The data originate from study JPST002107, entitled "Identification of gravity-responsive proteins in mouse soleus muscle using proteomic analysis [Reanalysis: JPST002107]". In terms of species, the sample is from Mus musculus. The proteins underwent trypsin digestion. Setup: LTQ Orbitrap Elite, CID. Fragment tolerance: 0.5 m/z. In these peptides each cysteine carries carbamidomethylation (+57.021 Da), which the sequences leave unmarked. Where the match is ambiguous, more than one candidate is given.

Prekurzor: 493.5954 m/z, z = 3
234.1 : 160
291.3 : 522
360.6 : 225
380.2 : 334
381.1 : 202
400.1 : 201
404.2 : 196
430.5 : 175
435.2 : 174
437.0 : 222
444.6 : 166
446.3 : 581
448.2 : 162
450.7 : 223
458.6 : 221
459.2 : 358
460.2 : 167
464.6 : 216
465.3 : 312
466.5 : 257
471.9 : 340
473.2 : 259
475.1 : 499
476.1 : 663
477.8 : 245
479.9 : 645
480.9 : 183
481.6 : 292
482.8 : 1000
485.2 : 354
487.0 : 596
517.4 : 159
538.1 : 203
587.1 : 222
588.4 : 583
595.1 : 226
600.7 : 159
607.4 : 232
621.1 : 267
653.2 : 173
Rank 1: MSADAMLK[+43.0058]ALLGSK - fairly confident, 90%
Elemental formula: C62H111N17O20S2
Error: +0.7 ppm
Matched intensity: 33%
Bond coverage: 8 of 13
Species: Mus musculus
Measured neutral mass: 1477.764 Da
Stretches of unproven order: M1-A5, S13-K14
Annotated peaks:
234.1 : 160 "y2"
291.3 : 522 "y3"
360.6 : 225 "?"
380.2 : 334 "y7^2+"
381.1 : 202 "?"
400.1 : 201 "?"
404.2 : 196 "y4"
430.5 : 175 "?"
435.2 : 174 "?"
437.0 : 222 "y8^2+"
444.6 : 166 "?"
446.3 : 581 "b8^2+"
448.2 : 162 "?"
450.7 : 223 "?"
458.6 : 221 "?"
459.2 : 358 "?"
460.2 : 167 "?"
464.6 : 216 "?"
465.3 : 312 "?"
466.5 : 257 "?"
471.9 : 340 "?"
473.2 : 259 "?"
475.1 : 499 "?"
476.1 : 663 "b5"
477.8 : 245 "?"
479.9 : 645 "?"
480.9 : 183 "?"
481.6 : 292 "?"
482.8 : 1000 "?"
485.2 : 354 "?"
487.0 : 596 "?"
517.4 : 159 "y5"
538.1 : 203 "y10^2+ or b10^2+"
587.1 : 222 "?"
588.4 : 583 "y6"
595.1 : 226 "b11^2+"
600.7 : 159 "?"
607.4 : 232 "b6"
621.1 : 267 "?"
653.2 : 173 "?"